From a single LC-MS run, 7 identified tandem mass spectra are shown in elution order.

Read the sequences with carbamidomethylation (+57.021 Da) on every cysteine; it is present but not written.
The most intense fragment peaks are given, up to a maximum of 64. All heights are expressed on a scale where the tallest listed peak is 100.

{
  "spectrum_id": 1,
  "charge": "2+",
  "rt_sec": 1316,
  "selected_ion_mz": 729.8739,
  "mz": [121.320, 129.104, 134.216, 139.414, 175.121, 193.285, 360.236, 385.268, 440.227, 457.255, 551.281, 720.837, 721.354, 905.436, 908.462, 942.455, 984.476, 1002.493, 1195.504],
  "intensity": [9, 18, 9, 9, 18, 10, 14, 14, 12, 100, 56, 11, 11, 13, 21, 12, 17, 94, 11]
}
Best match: GKRDPPAADSTTSR
How sure: 90%
Peak assignments:
175.121 → y1
551.281 → y5
905.436 → y9
1002.493 → y10
457.255 → b4
908.462 → b9
984.476 → y10-18
440.227 → b4-17
721.354 → precursor-17^2

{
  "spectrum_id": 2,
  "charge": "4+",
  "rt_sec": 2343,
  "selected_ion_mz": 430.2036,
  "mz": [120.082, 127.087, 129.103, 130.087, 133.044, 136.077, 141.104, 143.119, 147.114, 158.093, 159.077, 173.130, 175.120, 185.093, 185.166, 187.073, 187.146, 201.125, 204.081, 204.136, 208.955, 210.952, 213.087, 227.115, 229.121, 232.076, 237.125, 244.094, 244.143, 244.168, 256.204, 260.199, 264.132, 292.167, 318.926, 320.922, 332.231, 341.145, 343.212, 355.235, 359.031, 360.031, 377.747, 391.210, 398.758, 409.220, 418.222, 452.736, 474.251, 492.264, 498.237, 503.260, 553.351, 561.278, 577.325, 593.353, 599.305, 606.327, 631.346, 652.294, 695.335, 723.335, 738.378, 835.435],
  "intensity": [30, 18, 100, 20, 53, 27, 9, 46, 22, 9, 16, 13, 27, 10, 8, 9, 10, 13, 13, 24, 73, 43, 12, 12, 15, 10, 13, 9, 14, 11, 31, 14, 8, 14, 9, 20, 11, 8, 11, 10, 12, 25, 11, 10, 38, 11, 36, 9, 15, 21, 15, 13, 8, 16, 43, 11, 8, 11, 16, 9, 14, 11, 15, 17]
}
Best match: SRFTCACPDQYKGK
How sure: 99%
Peak assignments:
147.114 → y1
204.136 → y2
332.231 → y3
738.378 → y6
835.435 → y7
418.222 → y7^2
498.237 → y8^2
244.143 → b2
391.210 → b3
492.264 → b4
652.294 → b5
723.335 → b6
129.103 → y1-18
130.087 → y1-17
606.327 → y5-17
409.220 → y7-18^2
227.115 → b2-17
474.251 → b4-18
695.335 → a6
341.145 → internal PDQ
120.082 → Imm-F
133.044 → Imm-C(cam)
136.077 → Imm-Y

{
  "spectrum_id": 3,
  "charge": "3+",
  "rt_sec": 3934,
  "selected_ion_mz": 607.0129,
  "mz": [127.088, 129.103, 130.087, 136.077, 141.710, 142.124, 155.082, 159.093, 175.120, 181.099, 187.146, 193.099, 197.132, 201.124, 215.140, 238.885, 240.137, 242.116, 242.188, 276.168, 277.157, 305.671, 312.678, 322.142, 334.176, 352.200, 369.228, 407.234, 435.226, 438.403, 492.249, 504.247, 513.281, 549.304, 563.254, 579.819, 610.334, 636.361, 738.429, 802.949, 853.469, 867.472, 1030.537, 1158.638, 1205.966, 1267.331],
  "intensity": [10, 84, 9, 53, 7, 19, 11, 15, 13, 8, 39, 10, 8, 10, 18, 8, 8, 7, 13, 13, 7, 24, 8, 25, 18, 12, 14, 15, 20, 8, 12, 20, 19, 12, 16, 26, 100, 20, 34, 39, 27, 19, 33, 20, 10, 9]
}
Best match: ITGYIIKYEKPGSPPR
How sure: 99%
Peak assignments:
175.120 → y1
369.228 → y3
513.281 → y5
610.334 → y6
305.671 → y6^2
738.429 → y7
867.472 → y8
1030.537 → y9
1158.638 → y10
579.819 → y10^2
636.361 → y11^2
802.949 → y14^2
853.469 → y15^2
215.140 → b2
435.226 → b4
352.200 → y3-17
197.132 → b2-18
187.146 → a2
407.234 → a4
127.088 → internal PG-28
155.082 → internal PG
242.116 → internal PGS
242.188 → internal IK
277.157 → internal YI
322.142 → internal TGY
334.176 → internal GYI
549.304 → internal KYEK
136.077 → Imm-Y

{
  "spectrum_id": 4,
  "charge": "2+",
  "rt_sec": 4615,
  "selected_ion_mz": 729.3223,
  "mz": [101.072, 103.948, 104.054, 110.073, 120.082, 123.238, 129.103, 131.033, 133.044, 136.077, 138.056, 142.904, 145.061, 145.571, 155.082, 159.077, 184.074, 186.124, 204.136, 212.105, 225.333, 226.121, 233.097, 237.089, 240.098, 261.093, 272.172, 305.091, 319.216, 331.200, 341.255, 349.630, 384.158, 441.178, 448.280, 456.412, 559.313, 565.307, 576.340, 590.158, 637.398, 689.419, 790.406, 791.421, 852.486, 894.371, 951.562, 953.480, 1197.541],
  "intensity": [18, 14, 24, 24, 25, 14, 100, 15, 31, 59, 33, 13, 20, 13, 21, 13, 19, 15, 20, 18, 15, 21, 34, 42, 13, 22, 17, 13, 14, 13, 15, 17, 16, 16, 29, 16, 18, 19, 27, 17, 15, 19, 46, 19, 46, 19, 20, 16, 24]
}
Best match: MEEDYPQFSSPK
How sure: 90%
Peak assignments:
331.200 → y3
565.307 → y5
790.406 → y7
953.480 → y8
1197.541 → y10
261.093 → b2
129.103 → y1-18
233.097 → a2
101.072 → Imm-Q
104.054 → Imm-M
120.082 → Imm-F
136.077 → Imm-Y

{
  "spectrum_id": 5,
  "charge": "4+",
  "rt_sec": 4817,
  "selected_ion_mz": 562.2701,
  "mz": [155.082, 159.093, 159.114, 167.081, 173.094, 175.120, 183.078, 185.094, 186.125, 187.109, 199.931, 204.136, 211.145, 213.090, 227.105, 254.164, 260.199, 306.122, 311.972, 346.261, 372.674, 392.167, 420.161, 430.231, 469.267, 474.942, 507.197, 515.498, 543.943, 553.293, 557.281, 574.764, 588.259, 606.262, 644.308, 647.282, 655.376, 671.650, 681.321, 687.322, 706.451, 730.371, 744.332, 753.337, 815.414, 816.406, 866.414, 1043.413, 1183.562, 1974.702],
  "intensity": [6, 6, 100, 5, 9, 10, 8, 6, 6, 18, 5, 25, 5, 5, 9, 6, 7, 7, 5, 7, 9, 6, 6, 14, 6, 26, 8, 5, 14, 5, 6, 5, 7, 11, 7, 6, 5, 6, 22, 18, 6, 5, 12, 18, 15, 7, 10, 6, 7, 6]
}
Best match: SVEADDPFKDRELPGCPEGK
How sure: 90%
Peak assignments:
204.136 → y2
430.231 → y4
647.282 → y6
744.332 → y7
372.674 → y7^2
815.414 → y14^2
543.943 → y14^3
644.308 → y17^3
687.322 → y18^3
187.109 → b2
186.125 → y2-18
159.114 → a2
155.082 → internal PG
185.094 → internal DP-28
211.145 → internal LP
213.090 → internal DP
227.105 → internal PE

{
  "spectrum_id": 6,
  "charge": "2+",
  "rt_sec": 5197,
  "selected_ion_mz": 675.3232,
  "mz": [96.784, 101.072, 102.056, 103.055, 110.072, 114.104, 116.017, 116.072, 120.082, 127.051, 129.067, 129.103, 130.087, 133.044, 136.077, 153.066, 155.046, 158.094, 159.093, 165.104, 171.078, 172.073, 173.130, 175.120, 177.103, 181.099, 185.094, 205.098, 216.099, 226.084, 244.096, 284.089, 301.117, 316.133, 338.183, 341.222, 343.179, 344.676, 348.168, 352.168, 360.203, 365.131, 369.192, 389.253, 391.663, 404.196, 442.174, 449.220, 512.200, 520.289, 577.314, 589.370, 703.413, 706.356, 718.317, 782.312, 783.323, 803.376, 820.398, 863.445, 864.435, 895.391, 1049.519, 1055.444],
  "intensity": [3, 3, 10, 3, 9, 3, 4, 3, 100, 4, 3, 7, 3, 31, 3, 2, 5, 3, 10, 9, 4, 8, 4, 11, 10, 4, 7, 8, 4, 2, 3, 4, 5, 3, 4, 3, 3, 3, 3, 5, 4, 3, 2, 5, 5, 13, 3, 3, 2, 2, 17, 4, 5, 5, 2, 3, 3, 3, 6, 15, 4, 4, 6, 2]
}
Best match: GNEWCNSLTIR
How sure: 99%
Peak assignments:
175.120 → y1
389.253 → y3
589.370 → y5
703.413 → y6
863.445 → y7
1049.519 → y8
172.073 → b2
301.117 → b3
158.094 → y1-17
155.046 → b2-17
284.089 → b3-17
102.056 → Imm-E
133.044 → Imm-C(cam)
159.093 → Imm-W

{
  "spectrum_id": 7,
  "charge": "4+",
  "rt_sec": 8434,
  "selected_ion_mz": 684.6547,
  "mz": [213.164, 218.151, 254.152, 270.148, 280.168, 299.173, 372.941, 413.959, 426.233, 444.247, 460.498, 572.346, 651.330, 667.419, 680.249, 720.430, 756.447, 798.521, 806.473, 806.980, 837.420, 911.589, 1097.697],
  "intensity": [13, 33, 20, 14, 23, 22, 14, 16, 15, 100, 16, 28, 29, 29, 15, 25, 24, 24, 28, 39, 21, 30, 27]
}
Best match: VKAAPLSLCALTAVDQSVLLLKPEAK
How sure: 90%
Peak assignments:
218.151 → y2
444.247 → y4
572.346 → y5
911.589 → y8
1097.697 → y10
720.430 → y13^2
806.473 → y15^2
667.419 → b7
426.233 → y4-18
806.980 → y15^2 iso1

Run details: Sample: Mus musculus. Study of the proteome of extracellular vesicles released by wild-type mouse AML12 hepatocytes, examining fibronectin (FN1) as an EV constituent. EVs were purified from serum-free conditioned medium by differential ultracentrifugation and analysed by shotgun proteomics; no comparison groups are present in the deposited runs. Conditions of this sample: strain: AML12; material: extracellular vesicles from hepatocyte conditioned medium; genotype: wild type; medium: serum-free medium; time: 48 h conditioning; extract: ultracentrifugation EV pellet. For digestion, trypsin was used. Instrument for these spectra: Q Exactive.